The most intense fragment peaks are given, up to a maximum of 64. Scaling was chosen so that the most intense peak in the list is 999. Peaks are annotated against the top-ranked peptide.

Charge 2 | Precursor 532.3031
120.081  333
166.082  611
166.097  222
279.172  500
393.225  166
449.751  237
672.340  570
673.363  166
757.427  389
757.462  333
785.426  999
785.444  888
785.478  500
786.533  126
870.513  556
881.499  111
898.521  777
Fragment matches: imm. F 120.081, y2+ 279.172, b7++ 393.225, b6+ 672.340, b7+ 785.426, b8-NH3+ 881.499, b8+ 898.521
Best candidate: RPPSSFLLF
Estimated confidence: 0.65
Other contenders: none found
Precursor neutral mass: 1062.592 Da

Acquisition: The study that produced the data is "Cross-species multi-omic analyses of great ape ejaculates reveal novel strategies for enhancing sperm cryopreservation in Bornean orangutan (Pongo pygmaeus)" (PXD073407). The study's record names Pan troglodytes and Pongo pygmaeus. Sample conditions: material: sperm cells. For digestion, trypsin was used. The peptides were measured on Orbitrap Fusion.